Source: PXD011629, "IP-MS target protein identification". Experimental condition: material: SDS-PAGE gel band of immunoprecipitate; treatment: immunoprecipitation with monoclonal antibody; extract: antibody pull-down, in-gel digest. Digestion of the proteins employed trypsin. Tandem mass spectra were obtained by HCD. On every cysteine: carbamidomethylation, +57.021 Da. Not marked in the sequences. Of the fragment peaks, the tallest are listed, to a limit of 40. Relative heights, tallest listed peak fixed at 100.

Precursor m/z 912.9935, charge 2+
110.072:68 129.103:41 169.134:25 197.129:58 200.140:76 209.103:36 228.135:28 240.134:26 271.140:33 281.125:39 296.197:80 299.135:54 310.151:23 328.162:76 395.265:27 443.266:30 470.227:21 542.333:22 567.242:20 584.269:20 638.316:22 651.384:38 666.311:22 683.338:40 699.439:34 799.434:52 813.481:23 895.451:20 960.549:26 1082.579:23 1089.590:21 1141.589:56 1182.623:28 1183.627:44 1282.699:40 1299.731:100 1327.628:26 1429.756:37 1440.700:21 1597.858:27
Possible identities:
1. NLPSNPLEFNPDVLKK [very likely]
PTMs: none
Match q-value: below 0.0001
Protein match: Isoform 6 of Extended synaptotagmin-2 (ESYT2, A0FGR8-6)
Protein's organism: Homo sapiens
Residues the ladder does not order: N1-L2, P3-N5, P6-L7, P11-K16
Assigned peaks: 1299.73 (y11) | 200.14 (a2) | 299.14 (internal-PSN) | 799.43 (y14(2+)) | 129.10 (y1-H2O) | 1282.70 (y11-NH3) | 281.13 (internal-PSN-H2O) | 699.44 (y6) | 228.14 (b2) | 1597.86 (y14) | 960.55 (y8) | 813.48 (y7) | 638.32 (internal-PSNPLE) | 1089.59 (y9)